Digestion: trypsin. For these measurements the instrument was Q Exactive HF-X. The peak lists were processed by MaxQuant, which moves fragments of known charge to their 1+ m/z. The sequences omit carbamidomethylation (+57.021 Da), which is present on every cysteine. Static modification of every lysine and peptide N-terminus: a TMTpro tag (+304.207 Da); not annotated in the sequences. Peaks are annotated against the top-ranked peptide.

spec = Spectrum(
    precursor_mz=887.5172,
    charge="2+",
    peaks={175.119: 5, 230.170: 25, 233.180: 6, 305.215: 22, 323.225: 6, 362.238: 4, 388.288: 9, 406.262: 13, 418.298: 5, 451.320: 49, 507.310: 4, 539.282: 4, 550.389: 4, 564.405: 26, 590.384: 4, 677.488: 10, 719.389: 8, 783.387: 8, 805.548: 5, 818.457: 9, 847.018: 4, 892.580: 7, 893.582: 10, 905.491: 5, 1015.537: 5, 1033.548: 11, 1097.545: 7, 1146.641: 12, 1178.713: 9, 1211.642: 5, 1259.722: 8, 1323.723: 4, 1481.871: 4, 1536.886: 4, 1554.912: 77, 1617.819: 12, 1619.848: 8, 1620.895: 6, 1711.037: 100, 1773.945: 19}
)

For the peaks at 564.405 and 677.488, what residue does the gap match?
The spacing comes out at 113.083. That corresponds to leucine or isoleucine (L/I), residue mass 113.084.

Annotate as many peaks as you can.
451.32 [y1 +K] | 564.41 [y2 +L] | 677.49 [y3 +I] | 805.55 [y4 +Q] | 892.58 [y5 +S] | 406.26 [b1 +T] | 507.31 [b2 +T] | 783.39 [b4 +M[+15.9949]E] | 1097.55 [b7 +VSQ] | 1323.72 [b9 +IL] | 719.39 [b4-CH4SO] | 818.46 [b5-CH4SO] | 905.49 [b6-CH4SO] | 1033.55 [b7-CH4SO] | 1259.72 [b9-CH4SO] | 305.22 [intact tag]

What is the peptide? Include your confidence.
TTM[+15.9949]EVSQILK, confident

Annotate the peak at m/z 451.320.
The ion observed at m/z 451.320 is y1. It represents the last residue (K), charge 1+.

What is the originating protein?
D-2-hydroxyglutarate dehydrogenase, mitochondrial (D2HGDH, A0A9F5J7K6), residues 183 to 192.